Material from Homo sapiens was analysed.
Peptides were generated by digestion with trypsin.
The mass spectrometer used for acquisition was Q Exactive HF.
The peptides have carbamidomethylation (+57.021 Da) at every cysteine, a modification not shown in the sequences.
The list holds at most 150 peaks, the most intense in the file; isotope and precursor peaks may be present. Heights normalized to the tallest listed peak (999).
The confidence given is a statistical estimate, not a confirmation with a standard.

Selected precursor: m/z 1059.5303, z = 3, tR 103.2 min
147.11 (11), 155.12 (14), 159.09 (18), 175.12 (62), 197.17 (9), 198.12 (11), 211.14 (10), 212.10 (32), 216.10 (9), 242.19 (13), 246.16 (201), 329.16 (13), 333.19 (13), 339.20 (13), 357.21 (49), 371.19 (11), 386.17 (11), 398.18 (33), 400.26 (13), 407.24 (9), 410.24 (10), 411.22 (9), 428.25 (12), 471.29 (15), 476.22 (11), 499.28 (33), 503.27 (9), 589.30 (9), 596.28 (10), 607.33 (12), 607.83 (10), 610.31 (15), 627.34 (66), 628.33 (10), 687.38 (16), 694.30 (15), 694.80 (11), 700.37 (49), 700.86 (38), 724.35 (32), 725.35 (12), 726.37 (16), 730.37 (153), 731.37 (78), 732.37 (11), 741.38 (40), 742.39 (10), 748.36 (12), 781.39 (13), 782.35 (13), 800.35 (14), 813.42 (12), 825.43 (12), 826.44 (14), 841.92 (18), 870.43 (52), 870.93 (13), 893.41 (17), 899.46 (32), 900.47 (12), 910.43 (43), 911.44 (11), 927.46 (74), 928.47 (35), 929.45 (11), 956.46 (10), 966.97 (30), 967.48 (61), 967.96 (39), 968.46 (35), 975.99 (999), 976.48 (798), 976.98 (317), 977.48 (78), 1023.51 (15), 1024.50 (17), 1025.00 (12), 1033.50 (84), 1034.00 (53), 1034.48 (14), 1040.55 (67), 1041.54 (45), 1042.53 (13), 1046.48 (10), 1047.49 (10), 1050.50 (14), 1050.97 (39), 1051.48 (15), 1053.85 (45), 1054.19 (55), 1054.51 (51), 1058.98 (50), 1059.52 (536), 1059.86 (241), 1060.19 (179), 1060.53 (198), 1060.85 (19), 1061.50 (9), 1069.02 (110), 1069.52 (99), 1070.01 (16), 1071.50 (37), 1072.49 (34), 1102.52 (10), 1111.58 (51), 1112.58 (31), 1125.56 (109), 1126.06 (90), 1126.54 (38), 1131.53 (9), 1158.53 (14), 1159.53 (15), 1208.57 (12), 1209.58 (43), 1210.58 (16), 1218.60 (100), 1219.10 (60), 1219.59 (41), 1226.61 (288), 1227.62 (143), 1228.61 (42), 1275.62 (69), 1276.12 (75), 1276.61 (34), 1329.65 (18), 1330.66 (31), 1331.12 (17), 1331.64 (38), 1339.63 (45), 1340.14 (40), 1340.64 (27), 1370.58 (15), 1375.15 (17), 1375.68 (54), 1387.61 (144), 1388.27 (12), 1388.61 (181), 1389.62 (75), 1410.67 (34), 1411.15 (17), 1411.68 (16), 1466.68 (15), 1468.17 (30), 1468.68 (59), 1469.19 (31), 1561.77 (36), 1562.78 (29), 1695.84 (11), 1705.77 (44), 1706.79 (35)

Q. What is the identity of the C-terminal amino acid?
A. It is arginine (R).

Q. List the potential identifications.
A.
1) KIDAAQNWLADPNGGPEGEEQIRGALAEAR - 99%

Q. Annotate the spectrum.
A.
* 159.09 = imm(W)
* 175.12 = y1
* 212.10 = int(PN)
* 242.19 = b2
* 246.16 = y2
* 339.20 = b3-H2O
* 357.21 = b3
* 371.19 = b7²⁺
* 386.17 = int(DAAQ)
* 400.26 = a4
* 410.24 = b4-H2O
* 411.22 = b4-NH3
* 428.25 = b4
* 471.29 = a5
* 499.28 = b5
* 607.33 = y11²⁺
* 607.83 = y11²⁺ 13C
* 610.31 = b6-NH3
* 627.34 = b6
* 687.38 = y7
* 700.37 = y13²⁺
* 724.35 = b7-NH3
* 741.38 = b7
* 742.39 = b7 13C
* 813.42 = y15²⁺
* 826.44 = y8-NH3
* 841.92 = y16²⁺
* 870.43 = y17²⁺
* 870.93 = y17²⁺ 13C
* 910.43 = b8-NH3
* 911.44 = b8-NH3 13C
* 927.46 = b8
* 928.47 = b8 13C
* 966.97 = y19-H2O²⁺
* 967.48 = y19-NH3²⁺
* 975.99 = y19²⁺
* 976.48 = y19²⁺ 13C
* 976.98 = y19²⁺ 13C2
* 1023.51 = b9-NH3
* 1024.50 = y20-H2O²⁺
* 1025.00 = y20-H2O²⁺ 13C
* 1033.50 = y20²⁺
* 1034.00 = y20²⁺ 13C
* 1040.55 = b9
* 1053.85 = parent-NH3³⁺
* 1054.19 = parent-NH3³⁺ 13C
* 1069.02 = y21²⁺
* 1069.52 = y21²⁺ 13C
* 1111.58 = b10
* 1112.58 = b10 13C
* 1125.56 = y22²⁺
* 1126.06 = y22²⁺ 13C
* 1158.53 = b22-H2O²⁺
* 1209.58 = b11-NH3
* 1210.58 = b11-NH3 13C
* 1218.60 = y23²⁺
* 1219.10 = y23²⁺ 13C
* 1226.61 = b11
* 1227.62 = b11 13C
* 1275.62 = y24²⁺
* 1276.12 = y24²⁺ 13C
* 1330.66 = y25-H2O²⁺
* 1331.12 = y25-NH3²⁺
* 1339.63 = y25²⁺
* 1340.14 = y25²⁺ 13C
* 1340.64 = y25²⁺ 13C2
* 1375.15 = y26²⁺
* 1410.67 = y27²⁺
* 1468.17 = y28²⁺
* 1468.68 = y28²⁺ 13C
* 1469.19 = y28²⁺ 13C2